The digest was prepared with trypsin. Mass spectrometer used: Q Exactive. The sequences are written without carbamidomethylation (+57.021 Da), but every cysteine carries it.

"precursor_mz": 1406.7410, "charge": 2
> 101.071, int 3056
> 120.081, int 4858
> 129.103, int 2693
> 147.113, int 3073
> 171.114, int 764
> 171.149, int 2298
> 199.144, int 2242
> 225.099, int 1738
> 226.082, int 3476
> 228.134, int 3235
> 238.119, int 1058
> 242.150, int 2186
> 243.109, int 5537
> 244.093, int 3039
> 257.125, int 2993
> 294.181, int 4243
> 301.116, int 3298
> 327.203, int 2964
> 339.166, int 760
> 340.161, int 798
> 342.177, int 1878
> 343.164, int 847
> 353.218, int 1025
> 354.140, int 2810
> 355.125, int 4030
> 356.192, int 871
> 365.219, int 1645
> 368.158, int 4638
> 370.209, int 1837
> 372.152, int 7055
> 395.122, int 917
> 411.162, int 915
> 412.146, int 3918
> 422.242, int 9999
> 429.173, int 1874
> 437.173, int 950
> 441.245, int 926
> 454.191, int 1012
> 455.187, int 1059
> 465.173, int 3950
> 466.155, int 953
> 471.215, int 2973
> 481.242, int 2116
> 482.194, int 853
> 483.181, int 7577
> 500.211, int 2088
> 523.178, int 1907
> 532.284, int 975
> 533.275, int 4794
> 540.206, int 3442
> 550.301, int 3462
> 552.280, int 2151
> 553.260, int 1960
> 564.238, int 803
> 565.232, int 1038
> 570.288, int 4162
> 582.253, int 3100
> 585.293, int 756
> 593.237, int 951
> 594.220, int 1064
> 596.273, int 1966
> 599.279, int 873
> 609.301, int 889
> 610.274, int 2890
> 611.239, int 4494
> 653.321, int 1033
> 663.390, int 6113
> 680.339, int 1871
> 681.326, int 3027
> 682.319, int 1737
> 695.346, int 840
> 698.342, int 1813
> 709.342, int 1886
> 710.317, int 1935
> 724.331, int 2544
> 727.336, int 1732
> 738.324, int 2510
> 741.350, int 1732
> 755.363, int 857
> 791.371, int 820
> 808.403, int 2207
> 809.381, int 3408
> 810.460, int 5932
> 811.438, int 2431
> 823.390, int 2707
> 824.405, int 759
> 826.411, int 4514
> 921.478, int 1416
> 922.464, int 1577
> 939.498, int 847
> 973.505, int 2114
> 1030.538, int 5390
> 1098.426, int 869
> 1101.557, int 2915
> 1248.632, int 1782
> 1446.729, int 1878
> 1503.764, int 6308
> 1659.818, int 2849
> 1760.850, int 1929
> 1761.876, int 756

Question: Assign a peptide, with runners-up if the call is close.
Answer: VVQNEGAGALLTGVGPTFAGYFLQGAFK, probability 0.99

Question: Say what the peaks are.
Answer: 147.113 [y1 +K], 294.181 [y2 +F], 365.219 [y3 +A], 422.242 [y4 +G], 550.301 [y5 +Q], 663.390 [y6 +L], 810.460 [y7 +F], 973.505 [y8 +Y], 1030.538 [y9 +G], 1101.557 [y10 +A], 1248.632 [y11 +F], 1446.729 [y13 +PT], 1503.764 [y14 +G], 199.144 [b2 +VV], 327.203 [b3 +Q], 441.245 [b4 +N], 570.288 [b5 +E], 698.342 [b7 +GA], 755.363 [b8 +G], 826.411 [b9 +A], 939.498 [b10 +L], 129.103 [y1-H2O], 533.275 [y5-NH3], 552.280 [b5-H2O], 553.260 [b5-NH3], 609.301 [b6-H2O], 610.274 [b6-NH3], 680.339 [b7-H2O], 681.326 [b7-NH3], 808.403 [b9-H2O], 809.381 [b9-NH3], 921.478 [b10-H2O], 922.464 [b10-NH3], 171.149 [a2], 226.082 [NE-H2O internal], 228.134 [VQ internal], 242.150 [LQ internal], 243.109 [QN internal], 244.093 [NE internal], 257.125 [QGA internal], 301.116 [NEG internal], 342.177 [VQN internal], 354.140 [QNE-H2O internal], 368.158 [GYF internal], 370.209 [LQGA internal], 372.152 [QNE internal], 429.173 [QNEG internal], 481.242 [GYFL internal], 101.071 [Q immonium], 120.081 [F immonium]